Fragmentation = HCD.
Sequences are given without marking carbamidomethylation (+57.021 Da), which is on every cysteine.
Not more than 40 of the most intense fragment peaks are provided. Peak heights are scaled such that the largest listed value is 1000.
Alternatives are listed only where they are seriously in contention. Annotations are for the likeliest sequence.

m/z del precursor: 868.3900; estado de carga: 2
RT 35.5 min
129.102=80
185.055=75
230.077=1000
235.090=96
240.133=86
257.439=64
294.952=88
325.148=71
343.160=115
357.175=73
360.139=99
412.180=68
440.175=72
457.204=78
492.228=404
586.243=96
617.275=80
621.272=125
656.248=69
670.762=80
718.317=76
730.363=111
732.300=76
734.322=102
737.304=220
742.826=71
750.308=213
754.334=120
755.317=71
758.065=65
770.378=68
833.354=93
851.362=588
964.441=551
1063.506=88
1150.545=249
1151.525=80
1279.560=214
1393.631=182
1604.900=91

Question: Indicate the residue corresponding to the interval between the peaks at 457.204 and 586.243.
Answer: Delta = 129.039; match: glutamate (E) (residue mass 129.043).

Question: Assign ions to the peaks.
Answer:
235.090: y2+ +TD
492.228: y4+ +KE
621.272: y5+ +E
750.308: y6+ +E
851.362: y7+ +T
964.441: y8+ +I
1063.506: y9+ +V
1150.545: y10+ +S
1393.631: y12+ +NE
230.077: b2+ +DN
343.160: b3+ +L
457.204: b4+ +N
586.243: b5+ +E
732.300: y6-H2O+
833.354: y7-H2O+
325.148: b3-H2O+
440.175: b4-NH3+
656.248: b6-NH3+
754.334: b7-H2O+
755.317: b7-NH3+
357.175: internal-LNE
360.139: internal-TEE

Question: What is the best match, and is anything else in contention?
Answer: DNLNESVITEEKETD
Reliability: 0.90

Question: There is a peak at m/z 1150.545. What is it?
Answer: mz=1150.545; ion=y10+; description=the last 10 residues (SVITEEKETD), charge 1+

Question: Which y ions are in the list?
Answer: y2, y4, y5, y6, y7, y8, y9, y10 and y12.

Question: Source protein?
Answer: Protein kintoun (DNAAF2, Q9NVR5), residues 768 to 782.